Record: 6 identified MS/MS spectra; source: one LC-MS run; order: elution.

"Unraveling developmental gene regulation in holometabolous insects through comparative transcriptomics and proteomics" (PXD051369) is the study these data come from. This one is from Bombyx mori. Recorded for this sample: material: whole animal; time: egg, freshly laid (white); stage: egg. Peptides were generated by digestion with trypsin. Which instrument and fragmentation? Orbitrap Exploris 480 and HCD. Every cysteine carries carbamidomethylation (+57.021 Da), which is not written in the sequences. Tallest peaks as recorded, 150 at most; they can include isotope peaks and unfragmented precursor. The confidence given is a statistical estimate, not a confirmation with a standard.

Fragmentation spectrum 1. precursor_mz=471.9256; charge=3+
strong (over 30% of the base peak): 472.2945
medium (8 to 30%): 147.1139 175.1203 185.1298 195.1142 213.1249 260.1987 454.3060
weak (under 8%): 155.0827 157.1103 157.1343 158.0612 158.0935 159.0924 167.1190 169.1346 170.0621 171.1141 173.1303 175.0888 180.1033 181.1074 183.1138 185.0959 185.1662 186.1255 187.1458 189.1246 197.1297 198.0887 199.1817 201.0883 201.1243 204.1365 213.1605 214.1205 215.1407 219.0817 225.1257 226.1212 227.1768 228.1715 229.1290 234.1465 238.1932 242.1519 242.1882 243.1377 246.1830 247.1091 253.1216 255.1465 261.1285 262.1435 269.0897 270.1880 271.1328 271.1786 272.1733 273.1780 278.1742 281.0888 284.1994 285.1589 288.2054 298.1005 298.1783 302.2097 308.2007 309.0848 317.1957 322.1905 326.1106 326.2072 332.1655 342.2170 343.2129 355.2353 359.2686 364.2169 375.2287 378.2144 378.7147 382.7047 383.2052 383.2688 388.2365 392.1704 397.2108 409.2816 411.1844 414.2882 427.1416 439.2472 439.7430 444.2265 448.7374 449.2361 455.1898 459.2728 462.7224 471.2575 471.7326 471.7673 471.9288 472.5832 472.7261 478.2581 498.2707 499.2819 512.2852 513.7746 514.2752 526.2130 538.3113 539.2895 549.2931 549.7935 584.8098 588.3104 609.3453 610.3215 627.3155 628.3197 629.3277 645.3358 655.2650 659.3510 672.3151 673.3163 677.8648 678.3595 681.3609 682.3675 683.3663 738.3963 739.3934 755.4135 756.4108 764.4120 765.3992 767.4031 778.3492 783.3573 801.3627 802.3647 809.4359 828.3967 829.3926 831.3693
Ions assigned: 157.11 b2^2; 158.09 y1-17; 175.12 y1; 229.13 y2-17; 278.17 b4^2; 317.20 y3; 378.21 b6^2; 378.71 b6^2 13C; 388.24 y4; 459.27 y5; 471.93 precursor^3; 478.26 b8^2; 513.77 b9^2; 514.28 b9^2 13C; 538.31 b4-17; 549.29 b10^2; 549.79 b10^2 13C; 584.81 b11^2; 588.31 y6; 609.35 b5-17; 659.35 y7; 738.40 b6-17; 739.39 b6-17 13C; 755.41 b6; 756.41 b6 13C; 809.44 b7-17
Top candidate: RRLEAEAEAAAAR
Probability: 90%
Modified residues: none; Theoretical neutral mass: 1412.7484 Da; Explained intensity: 10%; Bonds covered: 9 of 12

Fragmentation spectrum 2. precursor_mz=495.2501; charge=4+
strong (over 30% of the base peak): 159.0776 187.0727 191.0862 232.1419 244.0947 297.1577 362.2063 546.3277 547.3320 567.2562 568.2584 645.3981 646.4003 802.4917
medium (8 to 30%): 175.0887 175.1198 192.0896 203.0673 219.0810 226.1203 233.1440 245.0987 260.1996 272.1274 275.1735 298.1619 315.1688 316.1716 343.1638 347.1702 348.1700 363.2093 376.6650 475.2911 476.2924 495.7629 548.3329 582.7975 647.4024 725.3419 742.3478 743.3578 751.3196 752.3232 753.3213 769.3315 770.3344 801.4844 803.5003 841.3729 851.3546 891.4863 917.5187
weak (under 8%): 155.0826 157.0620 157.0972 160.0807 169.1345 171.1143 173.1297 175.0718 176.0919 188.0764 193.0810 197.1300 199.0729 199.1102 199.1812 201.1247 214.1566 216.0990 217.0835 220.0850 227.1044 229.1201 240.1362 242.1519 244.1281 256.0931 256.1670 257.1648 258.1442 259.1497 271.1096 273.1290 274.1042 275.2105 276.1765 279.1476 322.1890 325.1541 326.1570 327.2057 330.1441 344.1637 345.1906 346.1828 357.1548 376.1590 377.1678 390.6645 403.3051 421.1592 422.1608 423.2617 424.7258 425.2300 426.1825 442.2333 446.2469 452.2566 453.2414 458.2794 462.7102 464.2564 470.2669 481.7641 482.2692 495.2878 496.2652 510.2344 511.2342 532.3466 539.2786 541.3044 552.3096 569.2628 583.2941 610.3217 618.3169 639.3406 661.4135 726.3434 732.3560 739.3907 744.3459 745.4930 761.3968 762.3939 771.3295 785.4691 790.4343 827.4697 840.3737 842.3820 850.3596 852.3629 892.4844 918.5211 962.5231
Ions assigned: 214.16 a2; 242.15 b2; 275.21 y2; 403.31 y3; 446.25 y7^2; 452.26 b4-18; 453.24 b4-17; 470.27 b4; 481.76 y8^2; 482.27 y8^2 13C; 532.35 y4; 539.28 y9^2; 541.30 b5; 582.80 y10^2; 583.29 y10^2 13C; 610.32 b6-18; 618.32 y11^2; 725.34 b7-18; 726.34 b7-18 13C; 743.36 b7; 790.43 y6; 891.49 y7; 892.48 y7 13C; 962.52 y8
Top candidate: QLLDASDASDATEEEKKK
Probability: 90%
Modified residues: none; Theoretical neutral mass: 1976.9538 Da; Explained intensity: 9%; Bonds covered: 12 of 17
Apparently also in the isolation window: ADGVVAISQK [z=2] - 187.07 b2; 244.09 b3; 275.17 y2; 343.16 b4; 362.21 y3; 442.23 b5; 475.29 y4; 546.33 y5; 645.40 y6

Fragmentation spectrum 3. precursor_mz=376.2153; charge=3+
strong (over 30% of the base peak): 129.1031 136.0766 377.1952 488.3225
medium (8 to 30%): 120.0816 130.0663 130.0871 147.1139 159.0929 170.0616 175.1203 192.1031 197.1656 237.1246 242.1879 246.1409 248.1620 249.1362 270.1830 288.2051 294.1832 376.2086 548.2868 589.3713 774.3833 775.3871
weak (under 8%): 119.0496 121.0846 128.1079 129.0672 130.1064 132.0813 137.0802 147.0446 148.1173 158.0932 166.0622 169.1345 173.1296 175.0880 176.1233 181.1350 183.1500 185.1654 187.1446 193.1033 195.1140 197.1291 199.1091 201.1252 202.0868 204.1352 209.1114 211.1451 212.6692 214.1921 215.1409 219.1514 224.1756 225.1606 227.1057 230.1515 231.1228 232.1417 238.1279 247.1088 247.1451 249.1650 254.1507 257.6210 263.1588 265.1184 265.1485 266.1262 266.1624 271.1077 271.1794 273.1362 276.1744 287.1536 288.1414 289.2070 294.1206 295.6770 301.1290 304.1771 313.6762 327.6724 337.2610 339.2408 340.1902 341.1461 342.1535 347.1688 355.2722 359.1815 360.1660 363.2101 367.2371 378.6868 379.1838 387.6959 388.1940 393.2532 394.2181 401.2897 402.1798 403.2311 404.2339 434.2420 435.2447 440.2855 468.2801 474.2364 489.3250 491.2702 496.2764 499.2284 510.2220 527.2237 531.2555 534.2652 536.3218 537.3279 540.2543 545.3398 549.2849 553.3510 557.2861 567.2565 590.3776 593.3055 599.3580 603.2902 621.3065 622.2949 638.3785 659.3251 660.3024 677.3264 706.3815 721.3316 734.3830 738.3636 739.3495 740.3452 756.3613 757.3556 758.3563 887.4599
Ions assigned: 120.08 immonium F; 121.08 immonium F 13C; 129.10 y1-18; 130.09 y1-17; 130.11 y1-18 13C; 147.11 y1; 148.12 y1 13C; 197.13 y3^2; 276.17 y2-18; 287.15 b2-17; 294.18 y2; 304.18 b2; 359.18 b6-17^2; 393.25 y3; 403.23 y7-18^2; 488.32 y4-18; 489.33 y4-18 13C; 534.27 b4; 593.31 a5; 603.29 b5-18; 621.31 b5; 734.38 b6
Top candidate: FRTESLVFK
Probability: 90%
Modified residues: none; Theoretical neutral mass: 1125.6182 Da; Explained intensity: 28%; Bonds covered: 6 of 8

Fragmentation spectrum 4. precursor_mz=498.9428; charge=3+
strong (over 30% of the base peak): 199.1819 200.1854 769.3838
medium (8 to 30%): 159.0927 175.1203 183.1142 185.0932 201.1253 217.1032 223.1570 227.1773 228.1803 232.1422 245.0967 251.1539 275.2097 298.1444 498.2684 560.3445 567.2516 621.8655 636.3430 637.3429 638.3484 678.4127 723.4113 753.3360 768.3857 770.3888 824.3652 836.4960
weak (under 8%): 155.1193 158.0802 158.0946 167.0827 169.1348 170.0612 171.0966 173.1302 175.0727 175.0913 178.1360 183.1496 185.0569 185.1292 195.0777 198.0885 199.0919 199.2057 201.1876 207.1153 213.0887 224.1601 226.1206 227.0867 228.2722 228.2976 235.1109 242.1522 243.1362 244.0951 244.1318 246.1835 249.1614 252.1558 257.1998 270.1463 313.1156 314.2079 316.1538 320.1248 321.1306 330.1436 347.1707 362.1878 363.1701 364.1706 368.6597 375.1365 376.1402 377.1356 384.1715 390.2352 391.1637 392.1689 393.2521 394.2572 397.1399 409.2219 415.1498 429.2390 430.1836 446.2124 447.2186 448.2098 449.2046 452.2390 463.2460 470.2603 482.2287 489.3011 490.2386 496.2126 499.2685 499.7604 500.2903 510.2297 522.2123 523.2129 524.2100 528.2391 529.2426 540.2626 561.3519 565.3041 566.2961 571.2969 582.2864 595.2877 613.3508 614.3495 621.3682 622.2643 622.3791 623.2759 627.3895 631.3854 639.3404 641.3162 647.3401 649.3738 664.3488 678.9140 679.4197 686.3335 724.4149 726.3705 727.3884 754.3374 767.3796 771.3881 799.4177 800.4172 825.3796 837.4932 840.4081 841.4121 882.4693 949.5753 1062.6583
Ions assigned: 213.09 b2-18; 257.20 y2-18; 275.21 y2; 390.24 y3; 415.15 b4-18; 489.30 y4; 528.24 b5-18; 560.34 y5; 561.35 y5 13C; 641.32 b6-18; 723.41 y6; 724.41 y6 13C; 836.50 y7; 837.49 y7 13C; 949.58 y8; 1062.66 y9
Top candidate: ETDSLLIYAVDKK
Probability: 90%
Modified residues: none; Theoretical neutral mass: 1493.7977 Da; Explained intensity: 11%; Bonds covered: 8 of 12

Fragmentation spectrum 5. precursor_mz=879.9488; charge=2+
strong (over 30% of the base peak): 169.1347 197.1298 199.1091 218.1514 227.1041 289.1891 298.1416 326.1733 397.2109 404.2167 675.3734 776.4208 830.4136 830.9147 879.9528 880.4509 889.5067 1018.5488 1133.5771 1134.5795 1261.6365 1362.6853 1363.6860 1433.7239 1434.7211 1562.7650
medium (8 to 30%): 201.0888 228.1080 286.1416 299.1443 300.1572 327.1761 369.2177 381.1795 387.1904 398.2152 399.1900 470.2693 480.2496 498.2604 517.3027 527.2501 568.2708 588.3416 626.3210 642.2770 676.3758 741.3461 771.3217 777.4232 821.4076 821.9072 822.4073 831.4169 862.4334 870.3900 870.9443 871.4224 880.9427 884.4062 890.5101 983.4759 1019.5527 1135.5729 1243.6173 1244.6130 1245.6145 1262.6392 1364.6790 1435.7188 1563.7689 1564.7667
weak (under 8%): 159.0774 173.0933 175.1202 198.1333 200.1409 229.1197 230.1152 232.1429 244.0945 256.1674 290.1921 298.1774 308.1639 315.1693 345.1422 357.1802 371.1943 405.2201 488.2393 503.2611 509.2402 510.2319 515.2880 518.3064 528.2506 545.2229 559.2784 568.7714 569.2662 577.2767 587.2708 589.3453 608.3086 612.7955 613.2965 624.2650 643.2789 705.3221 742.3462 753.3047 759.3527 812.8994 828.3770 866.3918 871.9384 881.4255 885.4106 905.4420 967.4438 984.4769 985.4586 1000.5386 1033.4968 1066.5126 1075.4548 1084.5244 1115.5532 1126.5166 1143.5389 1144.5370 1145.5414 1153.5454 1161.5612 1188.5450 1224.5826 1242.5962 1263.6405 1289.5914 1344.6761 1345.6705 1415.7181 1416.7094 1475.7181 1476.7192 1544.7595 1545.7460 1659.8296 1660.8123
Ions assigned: 159.08 internal-SA; 169.13 a2; 173.09 internal-AT; 197.13 b2; 198.13 b2 13C; 199.11 internal-PE-28; 200.14 y2-18; 201.09 internal-EA; 218.15 y2; 227.10 internal-PE; 228.11 internal-PE 13C; 229.12 internal-LD; 230.12 internal-TQ; 244.09 internal-QD; 289.19 y3; 290.19 y3 13C; 298.14 internal-PEA; 298.18 a3; 299.14 internal-PEA 13C; 300.16 internal-ALD; 308.16 b3-18; 326.17 b3; 327.18 b3 13C; 345.14 internal-TQD; 369.22 a4; 371.19 internal-ALDA; 387.19 y4-17; 397.21 b4; 398.22 b4 13C; 399.19 internal-PEAT; 404.22 y4; 405.22 y4 13C; 480.25 b5-18; 498.26 b5; 517.30 y5; 518.31 y5 13C; 527.25 internal-PEATQ; 528.25 internal-PEATQ 13C; 588.34 y6; 589.35 y6 13C; 608.31 b6-18; 626.32 b6; 642.28 internal-PEATQD; 643.28 internal-PEATQD 13C; 675.37 y7; 676.38 y7 13C; 741.35 b7; 742.35 b7 13C; 776.42 y8; 777.42 y8 13C; 821.41 y16-18^2; 821.91 y16-17^2; 822.41 y16-17^2 13C; 830.41 y16^2; 830.91 y16^2 13C; 831.42 y16^2 13C2; 870.39 b8; 870.94 precursor-18^2; 879.95 precursor^2; 889.51 y9; 890.51 y9 13C; 983.48 b9; 984.48 b9 13C; 1000.54 y10-18; 1018.55 y10; 1019.55 y10 13C; 1066.51 b10-18; 1084.52 b10; 1133.58 y11; 1134.58 y11 13C; 1135.57 y11 13C2; 1153.55 b11-18; 1224.58 b12-18; 1242.60 b12; 1243.62 y12-18; 1244.61 y12-17; 1245.61 y12-17 13C; 1261.64 y12; 1262.64 y12 13C; 1263.64 y12 13C2; 1344.68 y13-18; 1345.67 y13-17; 1362.69 y13; 1363.69 y13 13C; 1364.68 y13 13C2; 1415.72 y14-18; 1416.71 y14-18 13C; 1433.72 y14; 1434.72 y14 13C; 1435.72 y14 13C2; 1544.76 y15-18; 1562.77 y15; 1563.77 y15 13C; 1564.77 y15 13C2; 1659.83 y16
Top candidate: VPEATQDELTSALDAAK
Probability: 99%
Modified residues: none; Theoretical neutral mass: 1757.8683 Da; Explained intensity: 82%; Bonds covered: 15 of 16

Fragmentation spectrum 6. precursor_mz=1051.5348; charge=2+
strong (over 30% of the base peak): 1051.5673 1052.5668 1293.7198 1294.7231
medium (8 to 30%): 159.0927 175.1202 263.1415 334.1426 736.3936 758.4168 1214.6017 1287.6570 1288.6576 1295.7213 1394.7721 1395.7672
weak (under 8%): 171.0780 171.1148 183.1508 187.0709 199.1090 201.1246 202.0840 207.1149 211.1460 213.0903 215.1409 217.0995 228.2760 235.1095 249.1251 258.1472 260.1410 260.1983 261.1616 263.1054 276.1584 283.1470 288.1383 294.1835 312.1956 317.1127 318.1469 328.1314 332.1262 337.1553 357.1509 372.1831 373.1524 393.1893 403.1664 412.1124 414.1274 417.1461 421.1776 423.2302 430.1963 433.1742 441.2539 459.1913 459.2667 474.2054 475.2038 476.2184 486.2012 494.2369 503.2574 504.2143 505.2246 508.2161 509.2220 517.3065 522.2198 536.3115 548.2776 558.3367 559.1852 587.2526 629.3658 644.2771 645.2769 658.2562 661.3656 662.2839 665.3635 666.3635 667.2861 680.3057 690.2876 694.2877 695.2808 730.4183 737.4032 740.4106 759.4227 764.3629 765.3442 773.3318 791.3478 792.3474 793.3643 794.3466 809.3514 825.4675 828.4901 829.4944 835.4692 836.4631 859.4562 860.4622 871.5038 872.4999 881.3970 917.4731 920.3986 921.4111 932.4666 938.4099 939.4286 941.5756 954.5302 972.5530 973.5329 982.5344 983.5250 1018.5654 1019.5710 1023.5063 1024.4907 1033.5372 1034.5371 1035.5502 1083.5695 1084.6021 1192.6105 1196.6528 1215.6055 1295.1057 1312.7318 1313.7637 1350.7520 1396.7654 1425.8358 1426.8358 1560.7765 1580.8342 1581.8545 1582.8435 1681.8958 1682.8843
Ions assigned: 159.09 immonium W; 187.07 b2; 258.15 y2-18; 276.16 y2; 294.18 internal-TPL-18; 312.20 internal-TPL; 334.14 b3; 403.17 b4-18; 421.18 b4; 423.23 y3; 459.27 internal-PLTF; 476.22 internal-STWT; 504.21 b5-18; 522.22 b5; 536.31 y4; 558.34 internal-PLTFV; 665.36 y5; 666.36 y5 13C; 690.29 b6-18; 736.39 y6; 737.40 y6 13C; 791.35 b7-18; 792.35 b7-18 13C; 809.35 b7; 835.47 y7; 982.53 y8; 1083.57 y9; 1196.65 y10; 1293.72 y11; 1294.72 y11 13C; 1295.72 y11 13C2; 1394.77 y12; 1395.77 y12 13C; 1396.77 y12 13C2; 1580.83 y13; 1681.90 y14
Top candidate: ADFSTWTPLTFVAELFEK
Probability: 99%
Modified residues: none; Theoretical neutral mass: 2101.0408 Da; Explained intensity: 32%; Bonds covered: 15 of 17